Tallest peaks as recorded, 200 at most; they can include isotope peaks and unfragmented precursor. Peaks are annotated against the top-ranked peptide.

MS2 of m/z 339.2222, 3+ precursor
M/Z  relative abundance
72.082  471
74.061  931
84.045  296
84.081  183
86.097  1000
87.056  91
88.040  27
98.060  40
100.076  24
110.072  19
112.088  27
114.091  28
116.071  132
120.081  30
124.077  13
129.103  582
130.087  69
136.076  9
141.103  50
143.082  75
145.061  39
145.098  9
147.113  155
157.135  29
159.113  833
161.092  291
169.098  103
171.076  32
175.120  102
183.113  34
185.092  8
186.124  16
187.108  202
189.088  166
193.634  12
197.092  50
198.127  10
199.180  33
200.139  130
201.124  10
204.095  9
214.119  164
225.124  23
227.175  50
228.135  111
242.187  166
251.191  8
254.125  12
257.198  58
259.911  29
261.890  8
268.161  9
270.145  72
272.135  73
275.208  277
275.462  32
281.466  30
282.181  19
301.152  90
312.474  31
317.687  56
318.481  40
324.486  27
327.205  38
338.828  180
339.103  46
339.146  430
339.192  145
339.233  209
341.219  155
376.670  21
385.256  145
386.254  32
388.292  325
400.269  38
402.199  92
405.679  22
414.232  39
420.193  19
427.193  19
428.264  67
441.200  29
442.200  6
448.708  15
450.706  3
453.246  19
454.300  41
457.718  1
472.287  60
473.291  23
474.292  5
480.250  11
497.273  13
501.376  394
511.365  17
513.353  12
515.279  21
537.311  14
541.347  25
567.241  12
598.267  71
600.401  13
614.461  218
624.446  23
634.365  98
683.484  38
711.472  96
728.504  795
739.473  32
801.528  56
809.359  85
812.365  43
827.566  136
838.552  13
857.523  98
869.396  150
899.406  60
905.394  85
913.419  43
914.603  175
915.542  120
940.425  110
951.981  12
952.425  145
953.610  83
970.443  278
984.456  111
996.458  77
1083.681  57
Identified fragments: y1 +K (147.113), y1++ (74.061), y2 +K (275.208), y3 +L (388.292), y4 +L (501.376), y4++ (251.191), y5 +I (614.461), y6 +N (728.504), y7 +V (827.566), y8 +S (914.603), b2 +TS (189.088), b4 +VN (402.199), b5 +I (515.279), y1-H2O (129.103), y1-NH3 (130.087), y2-H2O (257.198), y6-NH3 (711.472), b2-H2O (171.076), b3-H2O (270.145), b5-H2O (497.273), a2 (161.092), internal-SV-CO (159.113), internal-SV-H2O (169.098), internal-VN-CO (186.124), internal-SV (187.108), internal-IL-CO (199.180), internal-NI-CO (200.139), internal-VN (214.119), internal-IL (227.175), internal-NI (228.135), internal-LK (242.187), internal-SVN (301.152), internal-VNI (327.205), internal-NIL (341.219), internal-SVNI (414.232), internal-NILL (454.300), immonium V (72.082), immonium K-NH3 (84.081), immonium L/I (86.097), immonium N (87.056)
Peptide candidates:
1. TSVNILLKK, 99%
Modified residues: none
Formula: C46H86N12O13
Backbone bonds with an ion: 8 of 8
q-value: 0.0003
Measured neutral mass: 1014.645 Da

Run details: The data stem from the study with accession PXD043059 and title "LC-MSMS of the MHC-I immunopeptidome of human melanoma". In terms of species, the sample is from Homo sapiens. Enzyme field: none; sample not digested. The data come from orbitrap.